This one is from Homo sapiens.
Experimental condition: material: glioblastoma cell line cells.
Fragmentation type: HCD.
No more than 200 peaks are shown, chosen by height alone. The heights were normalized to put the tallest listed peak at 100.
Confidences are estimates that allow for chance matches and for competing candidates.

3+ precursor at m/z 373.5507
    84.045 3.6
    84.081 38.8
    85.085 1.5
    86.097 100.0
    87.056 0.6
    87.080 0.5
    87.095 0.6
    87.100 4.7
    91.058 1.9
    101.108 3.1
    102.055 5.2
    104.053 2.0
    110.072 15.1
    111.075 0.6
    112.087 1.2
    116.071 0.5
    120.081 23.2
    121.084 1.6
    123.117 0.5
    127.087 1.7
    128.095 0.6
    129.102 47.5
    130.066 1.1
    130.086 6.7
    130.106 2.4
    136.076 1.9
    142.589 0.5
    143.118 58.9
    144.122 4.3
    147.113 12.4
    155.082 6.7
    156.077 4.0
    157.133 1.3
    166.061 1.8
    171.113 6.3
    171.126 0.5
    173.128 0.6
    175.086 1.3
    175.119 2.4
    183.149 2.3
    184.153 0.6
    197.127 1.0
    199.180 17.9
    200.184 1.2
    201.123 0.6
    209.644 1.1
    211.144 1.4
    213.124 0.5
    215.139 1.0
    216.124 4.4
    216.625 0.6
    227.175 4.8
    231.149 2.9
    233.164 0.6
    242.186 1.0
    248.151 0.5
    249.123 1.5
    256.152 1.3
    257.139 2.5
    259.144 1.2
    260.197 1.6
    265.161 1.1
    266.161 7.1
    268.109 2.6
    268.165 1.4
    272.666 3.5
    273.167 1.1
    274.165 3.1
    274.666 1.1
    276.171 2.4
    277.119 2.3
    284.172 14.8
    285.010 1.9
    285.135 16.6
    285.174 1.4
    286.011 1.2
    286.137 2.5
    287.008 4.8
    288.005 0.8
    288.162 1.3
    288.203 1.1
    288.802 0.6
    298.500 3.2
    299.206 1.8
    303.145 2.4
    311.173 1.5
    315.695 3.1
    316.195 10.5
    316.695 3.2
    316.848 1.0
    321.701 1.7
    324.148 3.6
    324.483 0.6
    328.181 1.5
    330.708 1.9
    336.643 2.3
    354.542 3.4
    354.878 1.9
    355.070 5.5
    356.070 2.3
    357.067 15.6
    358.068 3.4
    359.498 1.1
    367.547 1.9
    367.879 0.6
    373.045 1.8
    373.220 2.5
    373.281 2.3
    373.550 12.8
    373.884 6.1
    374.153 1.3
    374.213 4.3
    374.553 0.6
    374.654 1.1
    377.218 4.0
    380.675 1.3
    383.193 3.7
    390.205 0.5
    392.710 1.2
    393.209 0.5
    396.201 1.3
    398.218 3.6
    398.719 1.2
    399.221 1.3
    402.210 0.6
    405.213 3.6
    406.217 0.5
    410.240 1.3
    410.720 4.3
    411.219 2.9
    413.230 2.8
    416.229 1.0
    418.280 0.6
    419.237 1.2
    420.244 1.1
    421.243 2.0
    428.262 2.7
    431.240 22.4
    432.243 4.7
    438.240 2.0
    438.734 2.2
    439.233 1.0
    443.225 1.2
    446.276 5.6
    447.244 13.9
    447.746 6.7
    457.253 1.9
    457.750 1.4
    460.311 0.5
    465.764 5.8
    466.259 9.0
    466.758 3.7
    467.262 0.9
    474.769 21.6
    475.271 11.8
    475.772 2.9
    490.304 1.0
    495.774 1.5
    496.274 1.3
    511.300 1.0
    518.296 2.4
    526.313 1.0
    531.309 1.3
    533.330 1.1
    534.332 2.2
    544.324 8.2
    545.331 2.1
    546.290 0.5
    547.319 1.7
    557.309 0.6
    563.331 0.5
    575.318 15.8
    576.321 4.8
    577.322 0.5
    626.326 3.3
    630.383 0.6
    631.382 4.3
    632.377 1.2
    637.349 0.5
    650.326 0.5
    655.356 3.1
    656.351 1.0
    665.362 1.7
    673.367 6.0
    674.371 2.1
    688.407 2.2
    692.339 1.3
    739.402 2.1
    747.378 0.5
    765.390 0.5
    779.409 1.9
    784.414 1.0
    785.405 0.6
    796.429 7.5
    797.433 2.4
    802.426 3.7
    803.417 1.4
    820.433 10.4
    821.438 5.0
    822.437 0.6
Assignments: 147.113 y1 +K | 284.172 y2 +H | 142.589 y2^2+ | 431.240 y3 +F | 216.124 y3^2+ | 544.324 y4 +I | 272.666 y4^2+ | 673.367 y5 +E | 820.433 y6 +F | 410.720 y6^2+ | 474.769 y7^2+ +K | 316.848 y7^3+ | 531.309 y8^2+ +I | 354.542 y8^3+ | 171.113 b2 +GI | 299.206 b3 +K | 446.276 b4 +F | 575.318 b5 +E | 288.162 b5^2+ | 688.407 b6 +I | 129.102 y1-18 | 130.086 y1-17 | 266.161 y2-18 | 413.230 y3-18 | 526.313 y4-18 | 655.356 y5-18 | 328.181 y5-18^2+ | 802.426 y6-18 | 402.210 y6-17^2+ | 465.764 y7-18^2+ | 466.259 y7-17^2+ | 428.262 b4-18 | 557.309 b5-18 | 143.118 a2 | 418.280 a4 | 547.319 a5 | 367.547 p-18^3+ | 373.550 p^3+ | 242.186 int. IK | 249.123 int. FE-28 | 257.139 int. FH-28 | 276.171 int. KF | 277.119 int. FE | 285.135 int. FH | 390.205 int. FEI | 398.218 int. IFH | 405.213 int. KFE | 518.296 int. IKFE | 84.045 imm E-18 | 84.081 imm K-17 | 86.097 imm L/I | 101.108 imm K | 102.055 imm E | 110.072 imm H | 120.081 imm F | 85.085 imm K-17 M+1 | 111.075 imm H M+1 | 121.084 imm F M+1 | 130.106 y1-18 M+1 | 144.122 a2 M+1 | 216.625 y3^2+ M+1 | 273.167 y4^2+ M+1 | 285.174 y2 M+1 | 286.137 int. FH M+1 | 354.878 y8^3+ M+1 | 367.879 p-18^3+ M+1 | 373.884 p^3+ M+1 | 399.221 int. IFH M+1 | 406.217 int. KFE M+1 | 411.219 y6^2+ M+1 | 432.243 y3 M+1 | 466.758 y7-17^2+ M+1 | 467.262 y7-17^2+ M+2 | 475.271 y7^2+ M+1 | 475.772 y7^2+ M+2 | 545.331 y4 M+1 | 576.321 b5 M+1 | 577.322 b5 M+2 | 674.371 y5 M+1 | 821.438 y6 M+1 | 822.437 y6 M+2
Peptide matches:
- GIKFEIFHK, probability 99%
Modifications: none
Chemical formula: C55H83N13O12
Calculated mass: 1117.6284 Da
Order not fixed by the main ion series: none